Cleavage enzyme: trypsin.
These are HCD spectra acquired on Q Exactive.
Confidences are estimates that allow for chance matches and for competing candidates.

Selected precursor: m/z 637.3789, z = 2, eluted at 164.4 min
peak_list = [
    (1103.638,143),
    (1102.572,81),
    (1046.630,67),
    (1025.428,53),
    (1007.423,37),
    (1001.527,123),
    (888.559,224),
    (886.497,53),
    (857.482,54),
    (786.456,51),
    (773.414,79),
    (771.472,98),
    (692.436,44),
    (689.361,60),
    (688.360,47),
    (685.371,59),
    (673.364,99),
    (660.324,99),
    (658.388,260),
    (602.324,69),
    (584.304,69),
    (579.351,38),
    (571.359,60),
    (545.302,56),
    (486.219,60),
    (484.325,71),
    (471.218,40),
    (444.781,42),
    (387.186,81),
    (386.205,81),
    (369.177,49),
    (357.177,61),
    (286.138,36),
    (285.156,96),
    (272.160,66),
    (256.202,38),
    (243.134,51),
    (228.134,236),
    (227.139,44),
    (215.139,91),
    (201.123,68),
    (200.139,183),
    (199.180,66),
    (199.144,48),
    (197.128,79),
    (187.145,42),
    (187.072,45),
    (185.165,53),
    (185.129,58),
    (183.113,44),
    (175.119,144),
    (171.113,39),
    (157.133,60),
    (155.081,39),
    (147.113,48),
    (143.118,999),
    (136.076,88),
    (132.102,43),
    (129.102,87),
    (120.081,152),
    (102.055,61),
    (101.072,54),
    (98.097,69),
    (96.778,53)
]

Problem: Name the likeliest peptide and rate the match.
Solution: [Carbamidomethyl]-LGGTPVIFLTAK
Conf.: 85%

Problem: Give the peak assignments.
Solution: [(147.113, "y_1 +K"), (579.351, "y_5"), (692.436, "y_6 +I"), (888.559, "y_8 +PV"), (444.781, "y_8^2"), (1046.630, "y_10 +GT"), (1103.638, "y_11 +G"), (171.113, "b_1 +[Carbamidomethyl]-L"), (228.134, "b_2 +G"), (285.156, "b_3 +G"), (386.205, "b_4 +T"), (129.102, "y_1-H2O"), (201.123, "y_2-NH3"), (143.118, "a_1"), (200.139, "a_2"), (187.145, "internal-LT-CO"), (197.128, "internal-PV"), (215.139, "internal-LT"), (120.081, "immonium F")]

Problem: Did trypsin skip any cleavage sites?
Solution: It has none.

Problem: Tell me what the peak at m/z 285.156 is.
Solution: At m/z 285.156: b_3, corresponding to the first 3 residues (LGG), charge 1+.